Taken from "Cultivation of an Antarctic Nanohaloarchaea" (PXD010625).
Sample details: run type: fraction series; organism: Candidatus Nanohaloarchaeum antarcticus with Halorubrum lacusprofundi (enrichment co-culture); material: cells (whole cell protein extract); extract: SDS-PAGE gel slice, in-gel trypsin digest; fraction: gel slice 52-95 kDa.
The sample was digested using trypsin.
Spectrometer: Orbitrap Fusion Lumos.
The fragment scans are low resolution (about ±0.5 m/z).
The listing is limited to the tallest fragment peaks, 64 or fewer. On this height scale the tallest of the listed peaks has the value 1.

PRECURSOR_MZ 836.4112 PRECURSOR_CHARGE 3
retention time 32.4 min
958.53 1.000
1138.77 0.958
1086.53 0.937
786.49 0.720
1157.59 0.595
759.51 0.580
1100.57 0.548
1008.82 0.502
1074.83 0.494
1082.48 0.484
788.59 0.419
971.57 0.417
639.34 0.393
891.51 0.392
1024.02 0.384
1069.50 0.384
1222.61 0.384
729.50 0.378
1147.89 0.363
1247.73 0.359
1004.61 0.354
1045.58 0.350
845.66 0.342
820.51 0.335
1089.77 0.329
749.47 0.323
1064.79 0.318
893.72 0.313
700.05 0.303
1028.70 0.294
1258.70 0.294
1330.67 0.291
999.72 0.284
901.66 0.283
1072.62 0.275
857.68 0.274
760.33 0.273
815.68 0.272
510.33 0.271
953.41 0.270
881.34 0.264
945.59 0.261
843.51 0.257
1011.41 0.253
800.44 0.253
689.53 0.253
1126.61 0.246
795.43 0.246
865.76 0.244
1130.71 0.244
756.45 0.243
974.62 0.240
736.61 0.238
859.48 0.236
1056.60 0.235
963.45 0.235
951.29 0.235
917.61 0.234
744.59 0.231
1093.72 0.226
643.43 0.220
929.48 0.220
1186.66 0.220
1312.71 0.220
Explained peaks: y6 689.53, y7 +V 788.59, y9 +AW 1045.58, y15++ 845.66, y18++ +DIV 1008.82, b18++ 1024.02, b7-H2O 800.44, b8-NH3 929.48, y8 or b17++ 974.62
ID: MVPYDIVKNDN(deam)GDAWVEVKGEK
Assignment confidence: 65%
Competing matches: MVPYDIVKN(deam)DNGDAWVEVKGEK 20%; another sequence or form 15%
The peaks do not settle the modification site.